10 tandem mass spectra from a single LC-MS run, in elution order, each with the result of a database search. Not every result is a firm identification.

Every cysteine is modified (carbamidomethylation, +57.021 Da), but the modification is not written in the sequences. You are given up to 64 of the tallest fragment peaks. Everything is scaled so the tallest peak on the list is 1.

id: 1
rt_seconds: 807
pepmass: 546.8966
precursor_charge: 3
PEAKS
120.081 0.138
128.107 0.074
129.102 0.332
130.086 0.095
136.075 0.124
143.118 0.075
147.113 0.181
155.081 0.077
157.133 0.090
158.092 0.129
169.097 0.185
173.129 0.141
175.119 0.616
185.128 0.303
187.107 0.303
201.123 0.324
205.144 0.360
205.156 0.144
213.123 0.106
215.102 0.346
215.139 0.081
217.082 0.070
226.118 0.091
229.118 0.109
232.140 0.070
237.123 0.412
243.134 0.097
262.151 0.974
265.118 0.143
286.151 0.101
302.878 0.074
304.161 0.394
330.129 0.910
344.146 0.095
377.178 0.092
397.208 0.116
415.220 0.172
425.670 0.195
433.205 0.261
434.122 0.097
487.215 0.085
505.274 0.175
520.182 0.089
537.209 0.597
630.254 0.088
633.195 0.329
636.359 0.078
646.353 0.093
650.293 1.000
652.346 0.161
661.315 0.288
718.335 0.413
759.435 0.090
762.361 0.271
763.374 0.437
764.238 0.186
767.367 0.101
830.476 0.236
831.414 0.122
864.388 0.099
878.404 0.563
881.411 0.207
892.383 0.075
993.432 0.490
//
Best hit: NKHEAMITDLEER + an iron(III) ion in place of three protons (+52.911 Da) (site open) - probable, 90%
From protein: Myosin-9 (Myh9, Q8VDD5)
Observed mass: 1637.668 Da
Fragment matches: y1 175.12, y2 304.16, b5 633.20, y5 661.32, y6 762.36, y3 433.21, b6 764.24, y1-NH3 158.09, y2-H2O 286.15, b2-NH3 226.12

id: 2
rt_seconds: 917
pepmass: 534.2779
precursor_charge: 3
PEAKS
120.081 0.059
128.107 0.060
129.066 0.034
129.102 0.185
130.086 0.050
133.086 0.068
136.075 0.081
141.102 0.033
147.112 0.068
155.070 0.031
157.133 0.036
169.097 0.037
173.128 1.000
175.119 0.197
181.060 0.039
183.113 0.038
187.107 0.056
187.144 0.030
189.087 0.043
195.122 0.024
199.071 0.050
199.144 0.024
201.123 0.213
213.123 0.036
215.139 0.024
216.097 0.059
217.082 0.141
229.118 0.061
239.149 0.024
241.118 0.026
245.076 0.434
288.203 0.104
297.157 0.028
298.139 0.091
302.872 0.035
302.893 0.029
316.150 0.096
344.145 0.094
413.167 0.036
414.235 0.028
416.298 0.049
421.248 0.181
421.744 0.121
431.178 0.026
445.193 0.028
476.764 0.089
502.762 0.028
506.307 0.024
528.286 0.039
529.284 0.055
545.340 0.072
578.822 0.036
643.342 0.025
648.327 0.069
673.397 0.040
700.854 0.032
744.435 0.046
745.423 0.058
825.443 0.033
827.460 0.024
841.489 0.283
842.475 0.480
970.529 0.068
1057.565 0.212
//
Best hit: SLDEVSQ[+0.9840]PAQELKR - likely, 75%; or SLDEVSQPAQ[+0.9840]ELKR - unlikely, 10%
The peaks do not settle the modification site.
From protein: Collagen alpha-3(VI) chain (Col6a3, E9PWQ3)
Observed mass: 1599.812 Da
Fragment matches, assuming the first: a2 173.13, DE internal 245.08, y7 841.49, b2 201.12, y9 1057.57, y1 175.12, y7 2+ 421.25, SQ[+0.9840] internal 217.08, b3 316.15, DEV internal 344.15, b3-H2O 298.14, y8-H2O 2+ 476.76, y4 545.34, y8 970.53, LD internal 229.12, VS internal 187.11, y9 2+ 529.28, SQ[+0.9840]-H2O internal 199.07, y3 416.30, y6 744.44, SQ[+0.9840]-CO internal 189.09, y5 673.40, b2-H2O 183.11, PA internal 169.10, y10 2+ 578.82, PA-CO internal 141.10, y12 2+ 700.85, b4 445.19, PAQ internal 297.16, DEVS internal 431.18, y11 2+ 643.34

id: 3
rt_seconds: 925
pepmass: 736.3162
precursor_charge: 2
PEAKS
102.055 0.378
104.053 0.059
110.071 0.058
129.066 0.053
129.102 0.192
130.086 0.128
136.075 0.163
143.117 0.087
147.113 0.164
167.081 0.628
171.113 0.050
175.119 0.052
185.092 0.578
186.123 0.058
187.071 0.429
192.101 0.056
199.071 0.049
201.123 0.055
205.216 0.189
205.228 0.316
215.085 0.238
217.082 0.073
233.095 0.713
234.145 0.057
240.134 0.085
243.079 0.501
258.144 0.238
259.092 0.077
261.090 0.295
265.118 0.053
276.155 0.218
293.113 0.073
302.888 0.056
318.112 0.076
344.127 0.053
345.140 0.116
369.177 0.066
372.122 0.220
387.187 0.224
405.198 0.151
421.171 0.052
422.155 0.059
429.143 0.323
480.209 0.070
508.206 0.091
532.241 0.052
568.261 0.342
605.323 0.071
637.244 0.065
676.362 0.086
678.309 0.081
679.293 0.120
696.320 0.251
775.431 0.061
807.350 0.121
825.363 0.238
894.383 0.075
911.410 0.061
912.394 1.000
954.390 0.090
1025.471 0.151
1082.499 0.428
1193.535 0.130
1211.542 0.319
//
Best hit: EMEGLSQ[+0.9840]QYEEK - confident, 99%
Explained intensity: 73%
Cleavages seen: 10 of 11
From protein: Myosin-11 (Myh11, O08638)
Observed mass: 1470.618 Da
Fragment matches: y7 912.39, a2 233.10, b2-H2O 243.08, EG internal 187.07, y9 1082.50, a1 102.06, y4 568.26, b4-H2O 429.14, y10 1211.54, b2 261.09, y5 696.32, y6 825.36, y2-H2O 258.14, y3-H2O 387.19, b3-H2O 372.12, y2 276.16, y1-H2O 129.10, y1 147.11, imm(Y) 136.08, y3 405.20, y8 1025.47, y10-H2O 1193.54, y1-NH3 130.09, y6-H2O 807.35, y5-NH3 679.29, SQ[+0.9840]Q internal 345.14, SQ[+0.9840]QY internal 508.21, GL-CO internal 143.12, y5-H2O 678.31, EE internal 259.09, MEG internal 318.11, y7-H2O 894.38, YE internal 293.11, SQ[+0.9840] internal 217.08, imm(M) 104.05, YEE internal 422.16, LS internal 201.12, YE-CO internal 265.12, Q[+0.9840]QY internal 421.17, GL internal 171.11, SQ[+0.9840]-H2O internal 199.07

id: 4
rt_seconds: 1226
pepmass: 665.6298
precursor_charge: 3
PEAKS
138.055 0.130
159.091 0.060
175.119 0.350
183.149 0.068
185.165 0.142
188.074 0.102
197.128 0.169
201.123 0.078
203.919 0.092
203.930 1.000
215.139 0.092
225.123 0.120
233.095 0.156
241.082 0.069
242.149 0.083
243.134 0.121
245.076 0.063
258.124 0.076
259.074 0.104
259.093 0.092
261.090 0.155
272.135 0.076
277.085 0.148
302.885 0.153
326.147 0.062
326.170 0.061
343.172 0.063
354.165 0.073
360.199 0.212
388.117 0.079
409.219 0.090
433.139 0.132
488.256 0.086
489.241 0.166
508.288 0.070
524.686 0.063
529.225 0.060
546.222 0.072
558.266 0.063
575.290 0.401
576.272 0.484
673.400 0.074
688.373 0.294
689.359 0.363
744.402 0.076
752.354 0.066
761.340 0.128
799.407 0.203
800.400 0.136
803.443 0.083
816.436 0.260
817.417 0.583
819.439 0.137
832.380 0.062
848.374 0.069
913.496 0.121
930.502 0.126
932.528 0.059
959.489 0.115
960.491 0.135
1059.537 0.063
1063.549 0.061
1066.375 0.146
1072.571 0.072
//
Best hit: MEGDLNEM[+15.9949]EIQLSQ[+0.9840]ANR - likely, 80%; or MEGDLNEM[+15.9949]EIQ[+0.9840]LSQANR - unlikely, 15%
The peaks do not settle the modification site.
Observed mass: 1993.868 Da
Fragment matches, assuming the first: y7 817.42, y5 576.27, y6 689.36, y1 175.12, y3 360.20, y7-H2O 799.41, y4 489.24, a2 233.10, b2 261.09, b4 433.14, y8 930.50, y2-NH3 272.14, b5 546.22, y9 1059.54, y3-NH3 343.17, y5-H2O 558.27

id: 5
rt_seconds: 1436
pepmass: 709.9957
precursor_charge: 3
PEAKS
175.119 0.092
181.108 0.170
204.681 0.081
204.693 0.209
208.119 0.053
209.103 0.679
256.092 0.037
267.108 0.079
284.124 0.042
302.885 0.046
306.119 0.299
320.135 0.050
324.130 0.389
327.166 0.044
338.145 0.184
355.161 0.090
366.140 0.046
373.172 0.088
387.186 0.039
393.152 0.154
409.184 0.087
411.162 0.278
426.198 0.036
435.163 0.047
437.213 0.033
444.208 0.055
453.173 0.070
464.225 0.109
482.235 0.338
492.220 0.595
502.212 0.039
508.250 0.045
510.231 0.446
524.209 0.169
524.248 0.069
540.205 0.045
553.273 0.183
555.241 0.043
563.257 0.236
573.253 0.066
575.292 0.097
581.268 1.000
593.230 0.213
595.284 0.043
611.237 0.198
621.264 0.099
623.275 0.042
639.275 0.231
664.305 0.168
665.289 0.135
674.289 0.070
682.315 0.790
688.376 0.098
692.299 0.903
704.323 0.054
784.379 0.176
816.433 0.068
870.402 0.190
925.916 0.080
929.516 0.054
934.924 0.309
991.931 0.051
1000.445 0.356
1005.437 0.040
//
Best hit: KMEGDLNEMEIQLSQANR plus a sodium ion in place of a proton (+21.982 Da), site not determined - unlikely, 35%
Observed mass: 2126.965 Da
Fragment matches: y17 2+ 1000.45, y16 2+ 934.92, y15 2+ 870.40, y13 2+ 784.38, y6 688.38, y5 575.29, y1 175.12, y16-H2O 2+ 925.92, y7 816.43, p-NH3 3+ 704.32, y8 929.52, y17-NH3 2+ 991.93

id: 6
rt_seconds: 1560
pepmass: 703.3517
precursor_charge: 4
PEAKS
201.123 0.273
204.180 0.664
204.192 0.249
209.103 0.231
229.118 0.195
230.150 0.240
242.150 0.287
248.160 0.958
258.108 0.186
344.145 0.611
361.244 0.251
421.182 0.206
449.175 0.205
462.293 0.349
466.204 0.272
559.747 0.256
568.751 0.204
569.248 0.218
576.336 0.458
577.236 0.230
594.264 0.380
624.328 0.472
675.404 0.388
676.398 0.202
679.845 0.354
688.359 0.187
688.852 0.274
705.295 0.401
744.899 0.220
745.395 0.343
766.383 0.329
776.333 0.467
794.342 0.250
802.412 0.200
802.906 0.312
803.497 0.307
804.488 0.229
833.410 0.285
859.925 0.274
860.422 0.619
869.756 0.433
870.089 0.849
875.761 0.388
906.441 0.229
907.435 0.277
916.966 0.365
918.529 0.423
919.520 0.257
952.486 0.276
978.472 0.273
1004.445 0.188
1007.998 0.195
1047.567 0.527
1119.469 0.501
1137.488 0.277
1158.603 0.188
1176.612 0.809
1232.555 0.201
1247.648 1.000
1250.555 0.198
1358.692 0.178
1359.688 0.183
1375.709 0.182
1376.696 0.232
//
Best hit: ALQEAHQQALDDLQ[+0.9840]AEEDKVNTLTK isolated at M+1 - possible, 50%; or ALQEAHQ[+0.9840]QALDDLQ[+0.9840]AEEDKVNTLTK - unlikely, 10%; or ALQEAHQQ[+0.9840]ALDDLQ[+0.9840]AEEDKVNTLTK - unlikely, 10%; or ALQ[+0.9840]EAHQQALDDLQ[+0.9840]AEEDKVNTLTK - unlikely, 10%
Observed mass: 2809.378 Da (M+1 peak)
Fragment matches, assuming the first: y11 1247.65, y2 248.16, y10 1176.61, y15 2+ 860.42, LDD internal 344.15, y9 1047.57, y11 2+ 624.33, y5 576.34, y8 918.53, y6 675.40, y23 3+ 875.76, y16 2+ 916.97, y12-H2O 2+ 679.85, y4 462.29, y13 2+ 745.40, y20 3+ 766.38, y14 2+ 802.91, y7 803.50, LQ internal 242.15, y17 2+ 952.49, y12 2+ 688.85, LD-CO internal 201.12, QEAH internal 466.20, y3 361.24, y2-H2O 230.15, y12 1376.70, AH internal 209.10, b8 906.44, LD internal 229.12, y18-NH3 2+ 1008.00, y10-H2O 1158.60, QE internal 258.11, y12-NH3 1359.69, y12-H2O 1358.69

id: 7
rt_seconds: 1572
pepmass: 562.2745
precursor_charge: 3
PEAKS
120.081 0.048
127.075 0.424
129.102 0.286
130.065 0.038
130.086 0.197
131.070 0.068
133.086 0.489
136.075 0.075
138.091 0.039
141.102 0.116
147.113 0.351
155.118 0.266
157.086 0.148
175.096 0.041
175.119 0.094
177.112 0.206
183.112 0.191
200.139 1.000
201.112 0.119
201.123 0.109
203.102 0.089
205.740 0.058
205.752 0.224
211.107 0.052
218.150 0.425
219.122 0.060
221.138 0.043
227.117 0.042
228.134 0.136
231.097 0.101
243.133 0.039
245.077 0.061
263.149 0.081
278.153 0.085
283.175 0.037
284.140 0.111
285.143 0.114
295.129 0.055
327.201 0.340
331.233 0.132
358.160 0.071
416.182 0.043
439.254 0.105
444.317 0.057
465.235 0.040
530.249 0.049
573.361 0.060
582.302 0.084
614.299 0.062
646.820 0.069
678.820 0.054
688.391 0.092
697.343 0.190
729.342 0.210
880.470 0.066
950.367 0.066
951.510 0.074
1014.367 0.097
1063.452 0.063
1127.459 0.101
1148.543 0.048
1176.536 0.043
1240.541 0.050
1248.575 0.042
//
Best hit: no peptide assigned
Observed mass: 1683.802 Da

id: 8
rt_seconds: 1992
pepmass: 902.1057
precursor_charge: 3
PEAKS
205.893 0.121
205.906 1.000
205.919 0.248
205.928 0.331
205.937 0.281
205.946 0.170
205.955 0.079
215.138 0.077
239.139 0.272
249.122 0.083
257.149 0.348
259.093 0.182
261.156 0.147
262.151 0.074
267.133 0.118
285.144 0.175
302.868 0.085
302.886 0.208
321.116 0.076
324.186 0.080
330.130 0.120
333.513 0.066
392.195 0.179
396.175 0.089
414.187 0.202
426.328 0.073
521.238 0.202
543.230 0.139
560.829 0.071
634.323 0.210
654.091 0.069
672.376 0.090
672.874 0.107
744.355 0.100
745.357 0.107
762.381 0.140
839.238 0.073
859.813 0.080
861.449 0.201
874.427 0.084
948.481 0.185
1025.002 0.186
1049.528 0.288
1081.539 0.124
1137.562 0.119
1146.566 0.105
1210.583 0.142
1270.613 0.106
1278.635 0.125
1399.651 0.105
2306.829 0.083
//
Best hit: [+42.0106]-ELEEISERLEEAGGATSVQIEMNK - probable, 85%
Explained intensity: 45%
Cleavages seen: 14 of 23
Observed mass: 2703.295 Da
Fragment matches: a2 257.15, y9 1049.53, y5 634.32, b3 414.19, y4 521.24, y7 861.45, y19 2+ 1025.00, y8 948.48, EE internal 259.09, y3 392.20, b2 285.14, y2 261.16, y22 2+ 1210.58, y6 762.38, b4 543.23, y20 2+ 1081.54, EEA internal 330.13, b2-H2O 267.13, y6-NH3 745.36, b10 1270.61, b11 1399.65, b3-H2O 396.18

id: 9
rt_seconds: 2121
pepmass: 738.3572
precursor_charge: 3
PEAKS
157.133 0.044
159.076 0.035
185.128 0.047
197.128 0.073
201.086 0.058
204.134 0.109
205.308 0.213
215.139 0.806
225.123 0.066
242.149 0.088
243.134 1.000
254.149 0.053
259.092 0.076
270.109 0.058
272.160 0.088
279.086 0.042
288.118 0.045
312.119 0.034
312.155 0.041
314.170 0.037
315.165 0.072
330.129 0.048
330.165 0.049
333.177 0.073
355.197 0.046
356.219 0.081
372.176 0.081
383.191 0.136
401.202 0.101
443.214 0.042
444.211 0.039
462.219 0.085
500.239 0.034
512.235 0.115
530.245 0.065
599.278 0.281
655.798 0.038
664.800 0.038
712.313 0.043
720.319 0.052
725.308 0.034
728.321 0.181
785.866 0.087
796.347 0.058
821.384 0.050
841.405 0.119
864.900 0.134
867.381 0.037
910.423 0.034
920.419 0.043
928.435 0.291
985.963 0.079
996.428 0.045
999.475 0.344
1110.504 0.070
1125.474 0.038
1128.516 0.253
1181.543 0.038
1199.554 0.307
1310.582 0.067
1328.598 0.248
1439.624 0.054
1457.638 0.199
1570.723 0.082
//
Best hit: LELQ[+0.9840]SALEEAEASLEHEEGK - possible, 50%; or LELQSALEEAEASLEHEEGK isolated at M+1 - possible, 45%
Either deamidation, or the instrument picked a heavier isotope.
Observed mass: 2212.050 Da
Fragment matches, assuming the first: b2 243.13, a2 215.14, y9 999.48, y11 1199.55, y8 928.44, y5 599.28, y10 1128.52, y12 1328.60, y13 1457.64, y6 728.32, y16 2+ 864.90, y7 841.41, y2 204.13, LQ[+0.9840]SA internal 401.20, SAL internal 272.16, y14 2+ 785.87, y4 462.22, y14 1570.72, ELQ[+0.9840] internal 372.18, b3 356.22, y18 2+ 985.96, EE internal 259.09, y3 333.18, y3-H2O 315.17, y10-H2O 1110.50, y12-H2O 1310.58, b2-H2O 225.12, Q[+0.9840]SA-H2O internal 270.11, EA internal 201.09, y13-H2O 1439.62, SAL-H2O internal 254.15, y13-H2O 2+ 720.32, y15 2+ 821.38, LQ[+0.9840]S internal 330.17, EEA internal 330.13, AL internal 185.13, Q[+0.9840]SA internal 288.12, AL-CO internal 157.13, y17-H2O 2+ 920.42, ALEE internal 443.21, LQ[+0.9840]S-H2O internal 312.16, y4-H2O 444.21, y12 2+ 664.80, y11-H2O 1181.54, y12-H2O 2+ 655.80, ALE internal 314.17, SA internal 159.08, y8-H2O 910.42, y9 2+ 500.24, EEA-H2O internal 312.12

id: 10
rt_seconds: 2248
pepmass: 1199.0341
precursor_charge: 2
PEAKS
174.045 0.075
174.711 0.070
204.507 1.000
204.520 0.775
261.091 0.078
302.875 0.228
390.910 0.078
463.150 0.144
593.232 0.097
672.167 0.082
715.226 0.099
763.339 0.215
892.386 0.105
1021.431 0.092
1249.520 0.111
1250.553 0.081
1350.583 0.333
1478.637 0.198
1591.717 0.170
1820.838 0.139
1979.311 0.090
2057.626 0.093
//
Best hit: MESDLTQLQTEVEEAVQ[+0.9840]ECR isolated at M+1 - probable, 90%
Explained intensity: 39%
Cleavages seen: 11 of 19
From protein: Myosin-6 (Myh6, Q02566)
Observed mass: 2396.054 Da (M+1 peak)
Fragment matches: y11 1350.58, y6 763.34, y12 1478.64, y13 1591.72, b4 463.15, y15 1820.84, y10 1249.52, y7 892.39, y4 593.23, y8 1021.43, b2 261.09

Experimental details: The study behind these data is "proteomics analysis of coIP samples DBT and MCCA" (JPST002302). Sample origin: Mus musculus. Sample conditions: treatment: IgG control pull-down. Digestion of the proteins employed trypsin. Instrument and fragmentation method: Q Exactive, HCD.